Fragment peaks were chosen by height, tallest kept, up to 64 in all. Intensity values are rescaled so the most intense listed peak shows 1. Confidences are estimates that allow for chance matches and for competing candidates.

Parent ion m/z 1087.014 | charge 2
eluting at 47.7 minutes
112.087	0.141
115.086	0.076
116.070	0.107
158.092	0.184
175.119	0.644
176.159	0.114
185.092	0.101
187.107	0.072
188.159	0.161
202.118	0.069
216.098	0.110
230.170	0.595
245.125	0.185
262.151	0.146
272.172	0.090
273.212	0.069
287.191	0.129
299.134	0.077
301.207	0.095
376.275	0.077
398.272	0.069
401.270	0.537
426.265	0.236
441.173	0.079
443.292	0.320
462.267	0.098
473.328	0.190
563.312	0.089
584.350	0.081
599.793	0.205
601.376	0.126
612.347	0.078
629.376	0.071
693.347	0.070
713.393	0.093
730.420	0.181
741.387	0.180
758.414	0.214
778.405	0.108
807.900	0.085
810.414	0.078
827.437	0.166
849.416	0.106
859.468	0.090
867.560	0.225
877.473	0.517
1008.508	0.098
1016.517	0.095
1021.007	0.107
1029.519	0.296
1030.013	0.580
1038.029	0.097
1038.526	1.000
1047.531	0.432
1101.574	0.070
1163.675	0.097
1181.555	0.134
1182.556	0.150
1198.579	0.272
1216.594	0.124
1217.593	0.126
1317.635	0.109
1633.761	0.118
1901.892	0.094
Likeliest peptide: [+229.1629]-GRWES[+79.9663]QQDVSQTTVSR (99%)
Chemical formula: C84[13C]4H143N27[15N]O34P
Theoretical neutral mass: 2172.0164 Da
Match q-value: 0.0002
Order not fixed by the main ion series: S5-D8, S10-Q11, T13-V14
Peaks accounted for: [(112.087, "immonium R-NH3"), (158.092, "y1-NH3"), (175.119, "y1"), (230.170, "cleaved tag"), (245.125, "y2-NH3"), (262.151, "y2"), (287.191, "b1"), (426.265, "b2-NH3"), (443.292, "b2"), (462.267, "y4"), (563.312, "y5"), (599.793, "b8-H3PO4^2"), (601.376, "a3"), (612.347, "b3-NH3"), (629.376, "b3"), (730.420, "a4"), (741.387, "b4-NH3"), (758.414, "b4"), (778.405, "y7"), (827.437, "b5-H3PO4"), (859.468, "y8-H2O"), (877.473, "y8"), (1038.029, "precursor-H3PO4^2"), (1198.579, "b8-H3PO4"), (1317.635, "y12-H3PO4")]

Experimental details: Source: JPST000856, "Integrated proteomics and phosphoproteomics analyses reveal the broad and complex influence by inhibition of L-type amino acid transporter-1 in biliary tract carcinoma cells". Biological source: Homo sapiens. Recorded for this sample: strain: KKU-100; material: biliary tract cancer cells; extract: IMAC phosphopeptide enrichment. The protein sample was treated with trypsin for digestion. The instrument in this experiment was Q Exactive.